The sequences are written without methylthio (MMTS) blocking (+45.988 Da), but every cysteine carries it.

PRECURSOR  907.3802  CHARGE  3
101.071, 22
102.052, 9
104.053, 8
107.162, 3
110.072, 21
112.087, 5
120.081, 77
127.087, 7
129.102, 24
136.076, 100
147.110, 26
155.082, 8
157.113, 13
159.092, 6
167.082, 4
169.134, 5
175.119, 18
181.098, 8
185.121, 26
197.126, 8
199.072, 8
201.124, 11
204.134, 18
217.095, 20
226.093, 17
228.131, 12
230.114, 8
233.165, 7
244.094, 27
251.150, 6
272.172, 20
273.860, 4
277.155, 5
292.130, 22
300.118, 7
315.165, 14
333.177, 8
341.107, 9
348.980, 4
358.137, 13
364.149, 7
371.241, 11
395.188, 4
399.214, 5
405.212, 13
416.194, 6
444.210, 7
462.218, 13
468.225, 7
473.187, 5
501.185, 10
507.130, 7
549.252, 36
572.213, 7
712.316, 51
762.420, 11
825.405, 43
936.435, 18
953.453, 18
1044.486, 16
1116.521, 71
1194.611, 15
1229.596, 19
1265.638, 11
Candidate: NENCNENYTTDFIYQLYSEEGK [firm]
Elemental formula: C116H166N28O44S2
Calculated monoisotopic mass: 2719.1054 Da
Intensity explained: 64%
Bonds covered: 13 of 21
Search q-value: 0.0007
Protein: ATP-dependent 6-phosphofructokinase (PFKP, A0A8V0XHN0)
Location: 680-701
Protein's organism: Gallus gallus
Residues whose order the peaks leave open: N1-E2, N5-F12
Annotated peaks:
immonium Y 136.076
immonium F 120.081
y9 1116.521
y6 712.316
y7 825.405
y5 549.252
b2 244.094
y1 147.110
y1-H2O 129.102
immonium Q 101.071
int. YQ 292.130
y10 1229.596
y2 204.134
y8 953.453
y8-NH3 936.435
y3-H2O 315.165
int. IYQ 405.212
y4 462.218
b3 358.137
b3-NH3 341.107
y3 333.177
y4-H2O 444.210
y8-H2O(2+) 468.225
b4 507.130
int. TDF 364.149
int. IY 277.155

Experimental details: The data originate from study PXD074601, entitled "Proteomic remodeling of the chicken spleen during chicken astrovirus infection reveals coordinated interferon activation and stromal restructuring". The sample was taken from Gallus gallus. Protease for the digest: trypsin. These spectra were measured on Q Exactive.